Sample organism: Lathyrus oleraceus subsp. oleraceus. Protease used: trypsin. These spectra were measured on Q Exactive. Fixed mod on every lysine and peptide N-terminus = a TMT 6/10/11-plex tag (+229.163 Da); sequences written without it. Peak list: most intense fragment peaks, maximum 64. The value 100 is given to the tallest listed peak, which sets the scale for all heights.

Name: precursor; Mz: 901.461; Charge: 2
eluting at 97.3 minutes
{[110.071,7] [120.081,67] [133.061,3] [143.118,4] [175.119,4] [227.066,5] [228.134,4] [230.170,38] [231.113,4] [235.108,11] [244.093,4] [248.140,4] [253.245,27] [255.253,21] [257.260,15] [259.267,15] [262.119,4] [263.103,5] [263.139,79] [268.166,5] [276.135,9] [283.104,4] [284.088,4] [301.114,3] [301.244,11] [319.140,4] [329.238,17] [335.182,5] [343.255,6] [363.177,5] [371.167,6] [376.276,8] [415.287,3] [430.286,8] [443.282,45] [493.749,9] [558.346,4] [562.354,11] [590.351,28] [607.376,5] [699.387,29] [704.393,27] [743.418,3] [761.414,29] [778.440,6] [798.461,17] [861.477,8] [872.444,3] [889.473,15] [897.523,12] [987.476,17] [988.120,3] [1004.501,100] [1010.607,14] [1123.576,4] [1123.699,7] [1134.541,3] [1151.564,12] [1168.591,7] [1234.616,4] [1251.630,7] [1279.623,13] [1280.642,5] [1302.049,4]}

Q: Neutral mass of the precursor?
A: 1800.907 Da. Working: subtract the proton mass 1.00728 from the m/z, then multiply by 2.

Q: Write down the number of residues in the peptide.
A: A total of 13 residues.

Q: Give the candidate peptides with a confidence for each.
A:
1. VNFNGQDFQFIPF - 99%

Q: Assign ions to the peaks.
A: imm. F (120.081), whole tag (230.170), internal DF-CO (235.108), internal QD (244.093), internal FQ-CO (248.140), internal NF (262.119), internal DF (263.103), y2 (263.139), internal FQ (276.135), internal GQD (301.114), a1 (301.244), internal FNG (319.140), b1 (329.238), a2 (415.287), b2 (443.282), a3 (562.354), b3 (590.351), b4 (704.393), b5 (761.414), a6 (861.477), b6-NH3 (872.444), b6 (889.473), b7-NH3 (987.476), b7 (1004.501), a8 (1123.576), b8-NH3 (1134.541), b8 (1151.564), a9 (1251.630), b9 (1279.623)

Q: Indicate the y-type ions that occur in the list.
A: y2.

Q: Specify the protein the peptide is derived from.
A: Cytochrome P450 71A1 (KIW84_053466, A0A9D4WSV0, Pisum sativum), residues 359 to 371.

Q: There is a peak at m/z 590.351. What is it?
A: Peak at m/z 590.351, assigned b3: the first 3 residues (VNF), charge 1+.